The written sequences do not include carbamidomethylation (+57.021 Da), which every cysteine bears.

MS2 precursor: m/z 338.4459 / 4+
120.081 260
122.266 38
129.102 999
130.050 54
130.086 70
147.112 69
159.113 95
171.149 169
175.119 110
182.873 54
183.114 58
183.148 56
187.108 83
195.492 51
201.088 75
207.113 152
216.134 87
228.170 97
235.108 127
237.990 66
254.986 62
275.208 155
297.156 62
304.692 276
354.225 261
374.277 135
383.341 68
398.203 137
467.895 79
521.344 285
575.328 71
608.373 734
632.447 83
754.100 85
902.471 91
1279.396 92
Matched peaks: 120.08 = immonium F, 129.10 = y1-H2O, 130.09 = y1-NH3, 147.11 = y1, 159.11 = VS-CO internal, 187.11 = VS internal, 201.09 = AE internal, 207.11 = SF-CO internal, 216.13 = b2, 228.17 = VK internal, 235.11 = SF internal, 275.21 = y2, 304.69 = y5 2+, 354.23 = y6 2+, 374.28 = y3, 398.20 = b4-H2O, 521.34 = y4, 608.37 = y5
Candidates, best first: {"SKAEEVVSFVKK": "99%"}
Theoretical neutral mass: 1349.7555 Da; Explained intensity: 75%; Measured neutral mass: 1349.754 Da; Residues the ladder does not order: S1-K2, A3-V6

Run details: The sample was taken from Homo sapiens. Enzyme: trypsin. Fragmentation: HCD.